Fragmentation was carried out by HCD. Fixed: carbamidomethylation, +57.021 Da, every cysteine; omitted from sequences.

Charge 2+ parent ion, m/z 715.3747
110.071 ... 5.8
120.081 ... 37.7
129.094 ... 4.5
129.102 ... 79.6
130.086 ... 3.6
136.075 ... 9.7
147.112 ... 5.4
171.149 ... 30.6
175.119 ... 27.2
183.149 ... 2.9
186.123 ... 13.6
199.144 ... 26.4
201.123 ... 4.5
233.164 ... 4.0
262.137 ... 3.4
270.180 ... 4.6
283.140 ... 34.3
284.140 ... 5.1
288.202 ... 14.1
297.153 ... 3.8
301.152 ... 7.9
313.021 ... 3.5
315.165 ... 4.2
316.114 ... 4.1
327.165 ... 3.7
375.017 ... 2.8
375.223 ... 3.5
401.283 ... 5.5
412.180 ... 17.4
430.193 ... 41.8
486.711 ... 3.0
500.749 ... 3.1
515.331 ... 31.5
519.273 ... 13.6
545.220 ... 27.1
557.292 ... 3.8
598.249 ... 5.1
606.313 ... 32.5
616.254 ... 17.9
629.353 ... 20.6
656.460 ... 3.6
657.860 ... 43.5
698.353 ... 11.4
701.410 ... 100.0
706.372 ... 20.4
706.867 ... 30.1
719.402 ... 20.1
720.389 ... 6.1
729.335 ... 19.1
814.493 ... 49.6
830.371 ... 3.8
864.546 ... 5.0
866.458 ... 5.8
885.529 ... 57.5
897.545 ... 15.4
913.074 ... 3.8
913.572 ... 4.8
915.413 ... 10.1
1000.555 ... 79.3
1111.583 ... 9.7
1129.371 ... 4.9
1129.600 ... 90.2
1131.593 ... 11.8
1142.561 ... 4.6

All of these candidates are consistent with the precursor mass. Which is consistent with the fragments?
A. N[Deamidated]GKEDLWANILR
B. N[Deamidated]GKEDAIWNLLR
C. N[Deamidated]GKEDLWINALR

Option B: N[Deamidated]GKEDAIWNLLR.

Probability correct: 0.99
Peaks accounted for:
175.12  y1
186.12  int(GK)
283.14  b3-H2O
288.20  y2
297.15  int(GKE-H2O)
301.15  b3
315.17  int(GKE)
316.11  int(EDA)
401.28  y3
412.18  b4-H2O
430.19  b4
515.33  y4
545.22  b5
598.25  b6-H2O
616.25  b6
629.35  y10++
657.86  y11++
701.41  y5
706.37  precursor-H2O++
706.87  precursor-NH3++
729.34  b7
814.49  y6
885.53  y7
915.41  b8
1000.56  y8
1111.58  y9-H2O
1129.60  y9
1142.56  b10